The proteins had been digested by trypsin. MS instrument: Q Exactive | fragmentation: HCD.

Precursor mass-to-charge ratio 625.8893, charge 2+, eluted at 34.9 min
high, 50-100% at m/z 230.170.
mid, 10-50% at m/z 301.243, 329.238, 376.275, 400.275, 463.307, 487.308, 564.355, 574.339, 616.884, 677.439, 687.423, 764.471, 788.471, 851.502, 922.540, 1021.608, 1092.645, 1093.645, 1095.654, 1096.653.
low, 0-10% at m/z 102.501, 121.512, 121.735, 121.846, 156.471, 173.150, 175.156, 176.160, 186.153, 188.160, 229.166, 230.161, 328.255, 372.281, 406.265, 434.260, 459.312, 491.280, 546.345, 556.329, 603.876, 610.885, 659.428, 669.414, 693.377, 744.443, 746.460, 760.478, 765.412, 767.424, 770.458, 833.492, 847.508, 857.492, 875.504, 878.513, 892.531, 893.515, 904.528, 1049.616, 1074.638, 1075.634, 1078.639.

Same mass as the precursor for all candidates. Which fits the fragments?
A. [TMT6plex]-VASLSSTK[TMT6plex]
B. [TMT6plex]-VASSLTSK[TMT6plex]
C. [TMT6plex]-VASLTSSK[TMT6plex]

The answer is B. Matching the b and y ions to the spectrum gives 10 for A, 14 for B and 10 for C.

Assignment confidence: 99%
Fragment matches: 230.17 = whole tag; 329.24 = b1; 922.54 = y7; 301.24 = a1; 400.28 = b2; 564.36 = y3; 851.50 = y6; 463.31 = y2; 574.34 = b4; 376.28 = y1; 687.42 = b5; 487.31 = b3; 764.47 = y5; 788.47 = b6; 616.88 = p-H2O^2+; 677.44 = y4; 659.43 = y4-H2O; 556.33 = b4-H2O; 546.35 = y3-H2O; 372.28 = a2; 875.50 = b7; 669.41 = b5-H2O; 459.31 = a3; 857.49 = b7-H2O; 904.53 = y7-H2O; 833.49 = y6-H2O; 770.46 = b6-H2O; 760.48 = a6; 847.51 = a7; 746.46 = y5-H2O